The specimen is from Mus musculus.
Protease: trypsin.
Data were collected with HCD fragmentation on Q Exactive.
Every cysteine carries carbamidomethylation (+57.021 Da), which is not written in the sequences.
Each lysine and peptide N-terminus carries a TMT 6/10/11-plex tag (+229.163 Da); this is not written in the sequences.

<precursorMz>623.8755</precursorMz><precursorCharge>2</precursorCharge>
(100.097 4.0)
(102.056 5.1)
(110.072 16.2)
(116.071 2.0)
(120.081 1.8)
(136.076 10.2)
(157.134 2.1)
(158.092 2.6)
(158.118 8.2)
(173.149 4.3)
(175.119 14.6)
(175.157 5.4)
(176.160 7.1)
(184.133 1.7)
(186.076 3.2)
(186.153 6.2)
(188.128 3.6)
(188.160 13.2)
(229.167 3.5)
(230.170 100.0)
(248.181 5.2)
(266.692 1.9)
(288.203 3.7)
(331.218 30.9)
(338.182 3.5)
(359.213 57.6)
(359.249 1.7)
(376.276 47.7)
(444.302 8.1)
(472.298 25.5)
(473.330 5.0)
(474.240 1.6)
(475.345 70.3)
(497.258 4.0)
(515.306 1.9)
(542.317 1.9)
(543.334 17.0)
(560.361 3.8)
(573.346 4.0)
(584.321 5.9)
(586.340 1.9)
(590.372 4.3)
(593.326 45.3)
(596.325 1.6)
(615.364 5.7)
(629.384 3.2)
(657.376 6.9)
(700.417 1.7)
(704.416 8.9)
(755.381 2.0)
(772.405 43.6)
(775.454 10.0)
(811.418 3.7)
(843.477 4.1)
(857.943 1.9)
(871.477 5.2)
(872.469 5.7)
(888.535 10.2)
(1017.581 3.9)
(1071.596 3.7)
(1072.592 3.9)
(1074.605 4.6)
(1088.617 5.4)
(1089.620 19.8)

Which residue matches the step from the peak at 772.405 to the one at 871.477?
A gap of 99.072 fits valine (V), residue mass 99.068.

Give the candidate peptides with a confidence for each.
ELANDVK
Reliability: confident, 99%

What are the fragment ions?
102.056: immonium E; 230.170: intact tag; 331.218: a1; 359.213: b1; 359.249: y1-NH3; 376.276: y1; 444.302: a2; 472.298: b2; 475.345: y2; 543.334: b3; 573.346: y3-NH3; 590.372: y3; 615.364: prec-NH3++; 629.384: a4; 657.376: b4; 704.416: y4; 755.381: b5-NH3; 772.405: b5; 775.454: y5; 843.477: a6; 871.477: b6; 888.535: y6

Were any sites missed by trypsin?
No missed sites.

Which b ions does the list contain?
b1, b2, b3, b4, b5 and b6.

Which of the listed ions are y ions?
y1, y2, y3, y4, y5 and y6.